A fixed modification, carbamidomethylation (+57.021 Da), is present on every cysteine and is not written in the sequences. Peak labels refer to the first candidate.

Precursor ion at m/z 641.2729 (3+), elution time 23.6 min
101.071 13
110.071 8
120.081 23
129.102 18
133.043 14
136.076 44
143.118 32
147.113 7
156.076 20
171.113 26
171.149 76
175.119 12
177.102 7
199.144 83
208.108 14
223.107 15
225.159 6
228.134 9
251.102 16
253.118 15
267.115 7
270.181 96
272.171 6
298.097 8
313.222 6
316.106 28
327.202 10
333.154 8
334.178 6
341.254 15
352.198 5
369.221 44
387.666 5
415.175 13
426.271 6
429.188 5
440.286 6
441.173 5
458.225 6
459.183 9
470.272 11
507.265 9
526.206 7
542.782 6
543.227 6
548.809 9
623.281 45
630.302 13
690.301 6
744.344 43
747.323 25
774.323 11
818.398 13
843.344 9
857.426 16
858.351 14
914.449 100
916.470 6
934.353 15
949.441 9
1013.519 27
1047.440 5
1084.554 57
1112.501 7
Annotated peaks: y1 = 156.076, y2 = 316.106, y3 = 415.175, y4 = 543.227, y5 = 690.301, y6 = 747.323, b4 = 458.225, b7 = 774.323, b7(2+) = 387.666, b8 = 934.353, b9 = 1047.440, y2-H2O = 298.097, y4-NH3 = 526.206, y7-NH3 = 858.351, Q immonium = 101.071, H immonium = 110.071, F immonium = 120.081, C(cam) immonium = 133.043
First choice: KEAENSDCLQGFQVCH
ID confidence: fairly high
Chemical formula: C78H120N24O29S2
Mass error: -6.5 ppm
Intensity explained: 19%
Bonds covered: 10 of 15
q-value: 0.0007
Neutral mass: 1920.797 Da

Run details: Sample from Arabidopsis thaliana. Recorded for this sample: material: anthers; time: flower stage 12-15; genotype: QQS overexpression (35S:QQS-Flag); extract: anti-FLAG immunoprecipitation. Protein digestion was performed with trypsin. Instrument used: LTQ. Fragmentation used: HCD.